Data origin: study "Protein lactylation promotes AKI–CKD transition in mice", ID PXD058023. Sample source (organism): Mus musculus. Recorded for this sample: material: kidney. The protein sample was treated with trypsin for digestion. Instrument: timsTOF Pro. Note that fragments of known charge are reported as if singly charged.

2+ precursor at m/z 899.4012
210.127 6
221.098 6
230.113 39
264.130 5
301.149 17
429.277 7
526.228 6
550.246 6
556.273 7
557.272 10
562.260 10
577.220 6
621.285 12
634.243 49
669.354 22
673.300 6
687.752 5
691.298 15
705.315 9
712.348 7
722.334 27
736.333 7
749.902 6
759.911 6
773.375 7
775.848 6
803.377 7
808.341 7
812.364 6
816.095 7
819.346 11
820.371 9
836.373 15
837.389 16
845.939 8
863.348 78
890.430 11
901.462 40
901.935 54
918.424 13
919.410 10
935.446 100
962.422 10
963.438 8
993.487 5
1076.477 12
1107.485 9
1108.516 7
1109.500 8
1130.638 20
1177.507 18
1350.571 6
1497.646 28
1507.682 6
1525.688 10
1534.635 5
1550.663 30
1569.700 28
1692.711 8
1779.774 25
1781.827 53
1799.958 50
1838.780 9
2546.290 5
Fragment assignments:
230.11 y2 +PN
301.15 y3 +A
562.26 y6 +GGF
691.30 y7 +E
863.35 y9 +GD
962.42 y10 +V
1177.51 y12 +TN
550.25 b4
621.29 b5 +A
722.33 b6 +T
836.37 b7 +N
935.45 b8 +V
1107.49 b10 +GD
1350.57 b13 +EGG
1497.65 b14 +F
673.30 y7-H2O
705.32 b6-NH3
819.35 b7-NH3
918.42 b8-NH3
1550.66 b15-H2O
775.85 b15-H2O++
Peptide: YGK[+86.0368]DATNVGDEGGFAPN [0.90]
Modified residues: hydroxyisobutyrylation on K3
Calculated mass: 1796.7853 Da
Precursor mass error: +1.4 ppm
Explained intensity: 44%
Bond coverage: 10 of 16
Peptide ends: one end was not made by the enzyme
Order not fixed by the main ion series: Y1-D4, G9-D10, P16-N17